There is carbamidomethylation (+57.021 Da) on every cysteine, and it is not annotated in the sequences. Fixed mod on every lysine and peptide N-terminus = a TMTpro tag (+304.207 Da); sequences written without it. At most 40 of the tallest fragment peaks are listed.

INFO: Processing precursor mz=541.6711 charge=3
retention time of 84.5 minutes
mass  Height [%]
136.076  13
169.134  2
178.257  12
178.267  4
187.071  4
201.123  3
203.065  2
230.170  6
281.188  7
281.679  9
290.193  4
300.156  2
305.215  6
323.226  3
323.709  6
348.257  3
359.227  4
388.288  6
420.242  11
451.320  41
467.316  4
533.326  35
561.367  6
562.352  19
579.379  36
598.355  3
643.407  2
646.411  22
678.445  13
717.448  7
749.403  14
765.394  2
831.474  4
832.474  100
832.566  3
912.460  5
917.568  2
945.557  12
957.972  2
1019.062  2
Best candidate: DILADIVQK [very high]
Mods: only the fixed ones
Molecular formula: C61[13C]14H129N13[15N]4O21
Calculated monoisotopic mass: 1621.9900 Da
Explained intensity: 74%
Backbone bonds with an ion: 8 of 8
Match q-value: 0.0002
Taxon: Mus musculus
Neutral mass: 1621.991 Da
Residues whose order the peaks leave open: none
Peak identities:
b5 832.47
y1 451.32
y2 579.38
b2 533.33
b3 646.41
y2-NH3 562.35
y3 678.45
b6 945.56
b1 420.24
y2-NH3++ 281.68
b4 717.45
intact tag 305.22
y2-H2O 561.37
y2++ 290.19
int AD 187.07
int LAD 300.16
a6 917.57

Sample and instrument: Sample: Mus musculus. Digestion was done with trypsin. Mass spectrometer: Orbitrap Fusion Lumos. Fragmentation method: HCD.